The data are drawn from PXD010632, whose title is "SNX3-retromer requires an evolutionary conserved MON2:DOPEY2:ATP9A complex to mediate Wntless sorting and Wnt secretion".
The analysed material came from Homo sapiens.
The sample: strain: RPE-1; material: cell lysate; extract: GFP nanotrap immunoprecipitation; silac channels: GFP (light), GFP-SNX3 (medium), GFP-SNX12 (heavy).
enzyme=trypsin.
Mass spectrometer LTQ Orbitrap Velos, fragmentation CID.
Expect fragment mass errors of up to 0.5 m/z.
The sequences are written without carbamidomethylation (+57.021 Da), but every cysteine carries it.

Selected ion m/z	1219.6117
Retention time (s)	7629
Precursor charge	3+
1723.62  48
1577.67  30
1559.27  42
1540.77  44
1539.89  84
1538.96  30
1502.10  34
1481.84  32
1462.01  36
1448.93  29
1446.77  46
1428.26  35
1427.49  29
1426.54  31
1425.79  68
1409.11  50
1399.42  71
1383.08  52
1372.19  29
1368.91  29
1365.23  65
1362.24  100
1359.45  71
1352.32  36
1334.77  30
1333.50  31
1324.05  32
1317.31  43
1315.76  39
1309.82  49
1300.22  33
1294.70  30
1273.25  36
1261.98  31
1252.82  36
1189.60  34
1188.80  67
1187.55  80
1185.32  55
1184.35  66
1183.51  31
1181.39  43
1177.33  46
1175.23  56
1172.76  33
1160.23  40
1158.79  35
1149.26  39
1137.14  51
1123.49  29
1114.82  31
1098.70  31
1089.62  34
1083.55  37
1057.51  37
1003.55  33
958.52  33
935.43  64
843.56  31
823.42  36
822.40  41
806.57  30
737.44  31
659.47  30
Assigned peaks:
659.47: y5
822.40: y6
843.56: b15++
935.43: y7
1098.70: b19++
1333.50: y11
1359.45: y23++
1409.11: y24++ or b25-H2O++
1559.27: y26++
1723.62: y14
Sequence: VLIVDWDVHHGQGTQFTFDQDPSVLYFSIHR [85%]
PTMs: none; Chemical formula: C169H242N44O48; Monoisotopic mass: 3655.7848 Da; Precursor error: +7.8 ppm; Matched intensity: 16%; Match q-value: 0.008; Organism: Homo sapiens; Measured neutral mass: 3655.813 Da; Residues the ladder does not order: V1-D5, W6-V8, H9-Q15, F16-T17, F18-D19, D21-V24, F27-R31